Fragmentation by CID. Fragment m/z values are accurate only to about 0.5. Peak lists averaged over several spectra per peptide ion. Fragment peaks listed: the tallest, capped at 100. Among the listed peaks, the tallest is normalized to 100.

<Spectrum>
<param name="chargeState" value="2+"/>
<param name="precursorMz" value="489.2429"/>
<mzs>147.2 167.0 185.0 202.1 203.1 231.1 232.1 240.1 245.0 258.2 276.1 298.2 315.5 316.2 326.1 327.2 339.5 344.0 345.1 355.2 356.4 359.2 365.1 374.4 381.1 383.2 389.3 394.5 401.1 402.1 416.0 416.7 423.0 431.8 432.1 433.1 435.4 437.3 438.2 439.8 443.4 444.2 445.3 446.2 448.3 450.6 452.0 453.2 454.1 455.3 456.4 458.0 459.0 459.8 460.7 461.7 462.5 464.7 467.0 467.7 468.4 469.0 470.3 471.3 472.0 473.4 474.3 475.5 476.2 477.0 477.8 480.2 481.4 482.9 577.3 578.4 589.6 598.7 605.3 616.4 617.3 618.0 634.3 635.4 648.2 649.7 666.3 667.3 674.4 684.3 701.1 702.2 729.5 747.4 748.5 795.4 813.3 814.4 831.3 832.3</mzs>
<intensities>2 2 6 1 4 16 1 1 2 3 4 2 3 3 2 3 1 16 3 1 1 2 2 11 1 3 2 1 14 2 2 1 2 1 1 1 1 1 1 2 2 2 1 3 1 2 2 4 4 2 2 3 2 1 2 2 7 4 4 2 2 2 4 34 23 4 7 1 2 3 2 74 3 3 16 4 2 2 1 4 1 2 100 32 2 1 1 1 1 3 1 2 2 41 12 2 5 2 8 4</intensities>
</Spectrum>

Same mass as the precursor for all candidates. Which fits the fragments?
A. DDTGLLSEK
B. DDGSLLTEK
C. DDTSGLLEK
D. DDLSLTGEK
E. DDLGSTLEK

Option E. For the b and y ions, the match counts are 11 for A, 8 for B, 11 for C, 10 for D and 14 for E.

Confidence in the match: 0.99
Assignments:
y2: 276.1
y3: 389.3
y5: 577.3
y6: 634.3
y7: 747.4
y7++: 374.4
b2: 231.1
b3: 344.0
b4: 401.1
b7: 702.2
b8: 831.3
y2-H2O: 258.2
b4-H2O: 383.2
b7-H2O: 684.3
b8-H2O: 813.3
a2: 203.1
a3: 316.2
prec-H2O++: 480.2
b4 isotope: 402.1
y5 isotope: 578.4
y6 isotope: 635.4
y7 isotope: 748.5
b8-H2O isotope: 814.4
b8 isotope: 832.3